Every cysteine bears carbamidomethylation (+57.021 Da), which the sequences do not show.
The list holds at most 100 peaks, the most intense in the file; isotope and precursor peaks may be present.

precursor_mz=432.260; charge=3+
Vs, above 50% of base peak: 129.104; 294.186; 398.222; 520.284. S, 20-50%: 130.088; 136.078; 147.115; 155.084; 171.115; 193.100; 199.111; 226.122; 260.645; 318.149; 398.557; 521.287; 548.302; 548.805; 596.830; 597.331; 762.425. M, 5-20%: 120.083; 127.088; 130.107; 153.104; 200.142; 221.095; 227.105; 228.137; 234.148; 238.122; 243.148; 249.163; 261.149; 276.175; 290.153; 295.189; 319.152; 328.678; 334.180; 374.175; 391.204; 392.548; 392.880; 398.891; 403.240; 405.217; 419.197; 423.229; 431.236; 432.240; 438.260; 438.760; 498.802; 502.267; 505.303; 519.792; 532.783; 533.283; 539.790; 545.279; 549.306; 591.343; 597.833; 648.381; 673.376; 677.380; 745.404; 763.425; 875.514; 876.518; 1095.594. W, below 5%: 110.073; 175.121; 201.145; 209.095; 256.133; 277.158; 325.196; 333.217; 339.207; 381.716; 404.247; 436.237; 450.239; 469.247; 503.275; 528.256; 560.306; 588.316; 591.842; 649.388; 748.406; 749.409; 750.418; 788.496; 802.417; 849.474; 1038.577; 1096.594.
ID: LGGAHAAVITAVSK
Assignment confidence: probable, 90%
Formula: C57H99N17O17 | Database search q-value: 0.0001 | Order not shown by the fragments: A7-V8, T10-A11
Ions assigned: 110.073 [immonium H], 129.104 [y1-H2O+], 130.088 [y1-NH3+], 130.107 [y1-H2O+ M+1], 147.115 [y1+], 153.104 [b2-H2O+], 171.115 [b2+], 200.142 [a3+], 201.145 [a3+ M+1], 228.137 [b3+], 234.148 [y2+], 333.217 [y3+], 436.237 [b5+], 498.802 [y10++], 505.303 [y5+], 560.306 [b7-H2O+], 591.343 [y13++], 591.842 [y13++ M+1], 649.388 [a8+], 677.380 [b8+], 788.496 [y8+]
Apparently also in the isolation window: TPGYINKPEFK, charge 3, m/z 431.91; its peaks: 199.111 [b2+], 256.133 [b3+], 294.186 [y2+], 419.197 [b4+], 423.229 [y3+], 520.284 [y4+], 648.381 [y5+], 762.425 [y6+], 875.514 [y7+], 1038.577 [y8+], 1095.594 [y9+]

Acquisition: Proteins were subjected to digestion with trypsin. Peptides were fragmented with HCD and the spectra were recorded on Q Exactive HF-X.